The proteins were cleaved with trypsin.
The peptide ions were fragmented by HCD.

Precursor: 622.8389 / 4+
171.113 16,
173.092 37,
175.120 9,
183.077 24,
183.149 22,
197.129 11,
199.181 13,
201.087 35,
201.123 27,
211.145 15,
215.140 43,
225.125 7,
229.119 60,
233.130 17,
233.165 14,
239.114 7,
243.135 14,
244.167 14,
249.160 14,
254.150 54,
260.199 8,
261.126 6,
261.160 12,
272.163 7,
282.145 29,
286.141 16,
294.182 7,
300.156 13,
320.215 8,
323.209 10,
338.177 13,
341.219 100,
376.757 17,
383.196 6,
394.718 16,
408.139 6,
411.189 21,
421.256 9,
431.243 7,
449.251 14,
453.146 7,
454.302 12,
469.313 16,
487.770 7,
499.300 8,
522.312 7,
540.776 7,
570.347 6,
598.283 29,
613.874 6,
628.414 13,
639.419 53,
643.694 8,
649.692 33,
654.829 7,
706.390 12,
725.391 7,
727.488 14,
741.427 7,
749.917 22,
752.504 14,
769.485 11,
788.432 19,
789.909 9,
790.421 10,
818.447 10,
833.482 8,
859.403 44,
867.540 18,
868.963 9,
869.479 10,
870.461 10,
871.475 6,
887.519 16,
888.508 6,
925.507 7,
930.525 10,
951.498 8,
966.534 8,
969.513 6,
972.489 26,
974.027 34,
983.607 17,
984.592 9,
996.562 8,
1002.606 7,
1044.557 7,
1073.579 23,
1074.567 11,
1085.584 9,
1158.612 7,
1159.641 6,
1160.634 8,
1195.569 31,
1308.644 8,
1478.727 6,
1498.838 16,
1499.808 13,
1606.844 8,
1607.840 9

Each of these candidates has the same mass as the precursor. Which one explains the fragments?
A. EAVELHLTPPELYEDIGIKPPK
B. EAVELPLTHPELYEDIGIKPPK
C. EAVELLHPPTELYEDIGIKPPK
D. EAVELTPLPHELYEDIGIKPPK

B.

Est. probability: 0.99
Annotated peaks: 171.113 is y3^2+, 173.092 is a2, 183.077 is b2-18, 201.087 is b2, 244.167 is y2, 272.163 is a3, 282.145 is b3-18, 286.141 is internal DIG, 300.156 is b3, 320.215 is y6^2+, 323.209 is y3-18, 341.219 is y3, 376.757 is y7^2+, 408.139 is internal YED, 411.189 is b4-18, 449.251 is internal PLTH, 469.313 is y4, 639.419 is y6, 649.692 is y17^3+, 749.917 is y13^2+, 752.504 is y7, 818.447 is y14^2+, 867.540 is y8, 868.963 is y15^2+, 925.507 is y16^2+, 974.027 is y17^2+, 996.562 is y9, 1074.567 is b19^2+, 1159.641 is y10, 1498.838 is y13